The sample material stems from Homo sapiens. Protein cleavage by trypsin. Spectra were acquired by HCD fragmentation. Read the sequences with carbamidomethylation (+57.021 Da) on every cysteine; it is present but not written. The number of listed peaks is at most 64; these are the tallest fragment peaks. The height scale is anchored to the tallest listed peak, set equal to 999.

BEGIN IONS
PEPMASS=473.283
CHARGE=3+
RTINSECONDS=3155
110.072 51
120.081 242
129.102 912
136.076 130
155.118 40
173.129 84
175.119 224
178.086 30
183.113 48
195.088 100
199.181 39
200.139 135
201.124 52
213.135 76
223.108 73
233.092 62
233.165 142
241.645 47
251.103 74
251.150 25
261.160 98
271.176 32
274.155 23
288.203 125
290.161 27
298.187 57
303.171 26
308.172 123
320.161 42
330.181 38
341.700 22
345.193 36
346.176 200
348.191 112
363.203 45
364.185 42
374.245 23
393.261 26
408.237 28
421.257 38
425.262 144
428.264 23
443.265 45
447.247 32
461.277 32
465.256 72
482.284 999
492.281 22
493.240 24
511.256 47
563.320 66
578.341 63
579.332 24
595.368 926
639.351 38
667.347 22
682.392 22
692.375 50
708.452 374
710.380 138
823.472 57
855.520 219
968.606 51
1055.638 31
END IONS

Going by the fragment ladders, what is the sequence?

With a charge of 3+, the precursor at m/z 473.283 amounts to 1416.827 Da as a neutral molecule.

y series (read from the C-terminus; start 19.018, water plus a proton):
y1 175.119: +156.101 = R
y2 288.203: +113.084 = L/I
y3 425.262: +137.059 = H
y4 482.284: +57.022 = G
y5 595.368: +113.084 = L/I
y6 708.452: +113.084 = L/I
y7 855.520: +147.068 = F
y8 968.606: +113.086 = L/I
y9 1055.638: +87.032 = S
Last y ion to whole peptide (MH+): 362.20 = residues left unassigned

b-ion ladder, read starting at the N-terminus, from a single proton (1.007):
b2 200.139: +199.132 = maybe A + K; order not shown
b3 363.203: +163.064 = Y
b5 563.320: +200.117 = maybe L/I + S, or T + V; order not shown
b7 823.472: +260.152 = maybe F + L/I; order not shown

Result: <199.132>YSLFLLGHLR, incomplete where a mass is shown. Mass does not tell L from I, so L stands for either.

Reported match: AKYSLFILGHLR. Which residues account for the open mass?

AK weighs 199.132, for the gap of 199.132.
Its calculated mass is 1416.824 Da, and the precursor gives 1416.827.

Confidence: almost certain
Labelled peaks: 110.072 (imm. H); 120.081 (imm. F); 136.076 (imm. Y); 173.129 (internal SL-CO); 175.119 (y1); 183.113 (b2-NH3); 195.088 (internal GH); 200.139 (b2); 201.124 (internal SL); 213.135 (y3 2+); 223.108 (internal YS-CO); 233.092 (internal YS-H2O); 233.165 (internal LF-CO); 241.645 (y4 2+); 251.103 (internal YS); 251.150 (internal HL); 261.160 (internal LF); 271.176 (y2-NH3); 288.203 (y2); 298.187 (y5 2+); 308.172 (internal LGH); 330.181 (internal SLF-H2O); 345.193 (b3-H2O); 346.176 (b3-NH3); 348.191 (internal SLF); 363.203 (b3); 364.185 (internal YSL); 374.245 (internal LFI); 408.237 (y3-NH3); 421.257 (internal ILGH); 425.262 (y3); 428.264 (y7 2+); 461.277 (internal SLFI); 465.256 (y4-NH3); 482.284 (y4); 492.281 (internal KYSL); 511.256 (internal YSLF); 563.320 (b5); 578.341 (y5-NH3); 595.368 (y5); 692.375 (b6-H2O); 708.452 (y6); 823.472 (b7); 855.520 (y7); 968.606 (y8); 1055.638 (y9)